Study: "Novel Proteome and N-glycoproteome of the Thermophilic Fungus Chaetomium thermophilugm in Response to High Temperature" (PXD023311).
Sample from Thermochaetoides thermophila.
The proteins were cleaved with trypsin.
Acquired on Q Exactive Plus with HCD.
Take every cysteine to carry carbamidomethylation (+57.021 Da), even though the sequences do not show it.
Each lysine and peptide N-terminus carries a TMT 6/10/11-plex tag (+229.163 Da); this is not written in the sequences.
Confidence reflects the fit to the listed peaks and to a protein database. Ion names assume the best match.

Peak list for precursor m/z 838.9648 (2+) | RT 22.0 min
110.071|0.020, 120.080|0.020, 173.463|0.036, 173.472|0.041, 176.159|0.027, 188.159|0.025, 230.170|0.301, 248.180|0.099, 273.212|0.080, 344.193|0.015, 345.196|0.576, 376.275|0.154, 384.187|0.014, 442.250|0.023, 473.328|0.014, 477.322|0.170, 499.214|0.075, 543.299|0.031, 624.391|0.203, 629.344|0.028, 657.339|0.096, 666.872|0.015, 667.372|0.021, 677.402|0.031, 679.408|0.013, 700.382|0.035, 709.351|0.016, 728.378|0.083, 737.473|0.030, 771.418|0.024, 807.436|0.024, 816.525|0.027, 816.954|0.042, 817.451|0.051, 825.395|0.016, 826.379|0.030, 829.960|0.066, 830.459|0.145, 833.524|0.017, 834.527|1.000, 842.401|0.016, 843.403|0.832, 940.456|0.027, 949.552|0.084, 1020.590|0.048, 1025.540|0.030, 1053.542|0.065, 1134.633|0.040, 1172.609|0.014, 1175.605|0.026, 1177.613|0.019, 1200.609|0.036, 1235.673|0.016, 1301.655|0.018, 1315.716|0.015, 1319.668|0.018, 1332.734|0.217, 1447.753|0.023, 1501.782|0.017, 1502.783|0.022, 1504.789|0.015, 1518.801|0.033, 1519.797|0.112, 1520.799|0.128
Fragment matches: y5 (834.53), b6 (843.40), b1 (345.20), tag ion (230.17), y10 (1332.73), y3 (624.39), y2 (477.32), y1 (376.28), precursor-NH3²⁺ (830.46), b4 (657.34), y6 (949.55), b5 (728.38), int PTNAD (499.21), precursor-H2O²⁺ (829.96), b8 (1053.54), y7 (1020.59), y8 (1134.63), b9 (1200.61), a5 (700.38), b3 (543.30), a8 (1025.54), y4 (737.47), b6-NH3 (826.38), a4 (629.34), b7 (940.46), b2 (442.25), y10²⁺ isotope (667.37), imm. F (120.08), b10 (1301.66), y9 (1235.67), b6-H2O (825.40), y10-NH3 (1315.72), y10²⁺ (666.87), int PTNA (384.19), a9 (1172.61)
Shortlist:
- DPTNADPIFTK (prob. 99%)
Chemical formula: C70[13C]8H123N15[15N]2O23; Monoisotopic mass: 1675.9187 Da; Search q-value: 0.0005; Neutral mass: 1675.915 Da; Residues the ladder does not order: none